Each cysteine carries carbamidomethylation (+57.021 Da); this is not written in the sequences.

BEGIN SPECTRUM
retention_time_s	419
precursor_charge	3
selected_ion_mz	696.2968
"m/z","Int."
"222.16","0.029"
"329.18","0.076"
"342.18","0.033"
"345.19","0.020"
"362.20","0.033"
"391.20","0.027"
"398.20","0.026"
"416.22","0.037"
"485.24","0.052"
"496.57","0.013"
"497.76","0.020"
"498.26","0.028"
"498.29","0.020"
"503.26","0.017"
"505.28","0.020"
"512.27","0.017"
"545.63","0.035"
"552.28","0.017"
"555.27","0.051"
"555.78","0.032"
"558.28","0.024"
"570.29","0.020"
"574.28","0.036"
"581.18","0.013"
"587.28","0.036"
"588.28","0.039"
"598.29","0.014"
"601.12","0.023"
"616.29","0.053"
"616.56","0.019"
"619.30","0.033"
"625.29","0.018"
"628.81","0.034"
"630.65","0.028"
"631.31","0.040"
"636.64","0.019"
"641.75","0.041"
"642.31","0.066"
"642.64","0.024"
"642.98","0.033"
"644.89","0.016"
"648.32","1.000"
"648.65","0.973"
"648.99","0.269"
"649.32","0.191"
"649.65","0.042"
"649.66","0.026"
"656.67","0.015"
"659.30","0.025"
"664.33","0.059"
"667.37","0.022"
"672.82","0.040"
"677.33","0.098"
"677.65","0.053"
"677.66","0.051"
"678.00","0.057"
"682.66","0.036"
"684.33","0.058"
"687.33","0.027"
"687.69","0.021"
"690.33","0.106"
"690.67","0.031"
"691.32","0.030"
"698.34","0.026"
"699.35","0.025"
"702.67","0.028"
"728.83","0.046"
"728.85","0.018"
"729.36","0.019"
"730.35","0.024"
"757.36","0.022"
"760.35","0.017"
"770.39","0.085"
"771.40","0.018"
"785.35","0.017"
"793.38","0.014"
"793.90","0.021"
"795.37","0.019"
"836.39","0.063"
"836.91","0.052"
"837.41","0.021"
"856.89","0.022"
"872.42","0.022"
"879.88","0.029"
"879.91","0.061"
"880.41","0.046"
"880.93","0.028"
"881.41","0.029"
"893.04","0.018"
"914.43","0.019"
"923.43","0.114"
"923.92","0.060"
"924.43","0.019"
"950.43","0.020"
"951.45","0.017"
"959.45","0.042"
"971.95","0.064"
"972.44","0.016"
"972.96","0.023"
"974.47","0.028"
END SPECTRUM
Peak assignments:
329.18: b4
416.22: b5
498.26: y4
631.31: b7
648.32: y18+++
677.33: y19+++
690.33: prec-H2O+++
770.39: y7
771.40: y7 M+1
923.43: y17++
Peptide call: GSPSSSQEAFDSHGNTEHGR [good, 90%]
Mods: none
Theoretical neutral mass: 2085.8736 Da
Share of listed intensity explained: 28%
Backbone bonds with an ion: 8 of 19
Source protein: Vacuolar zinc transporter ZRC1 (ZRC1, P20107)
Location: 392-411
Precursor neutral mass: 2085.869 Da
Peptide ends: one end was not made by the enzyme
Order not shown by the fragments: S6-Q7, E8-H13, G14-T16, E17-R20

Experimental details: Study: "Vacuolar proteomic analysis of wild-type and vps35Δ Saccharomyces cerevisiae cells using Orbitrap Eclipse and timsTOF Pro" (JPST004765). Sample species: Saccharomyces cerevisiae. Label-free proteomics of vacuoles isolated from wild-type and vps35Δ (retromer-deficient) Saccharomyces cerevisiae BY4741 cells harvested at stationary phase. The aim is to identify retromer cargoes that accumulate on vacuoles when retromer fails and that promote vacuolar membrane curvature linked to lipid droplet degradation. Vacuoles isolated from stationary-phase yeast cells; label-free LC-MS/MS acquired on Orbitrap Eclipse and timsTOF Pro for cross-validation. Conditions of this sample: strain: BY4741; material: isolated vacuoles; genotype: vps35 deletion; time: stationary phase. Proteolysis: trypsin. The fragment scans are low resolution (about ±0.5 m/z).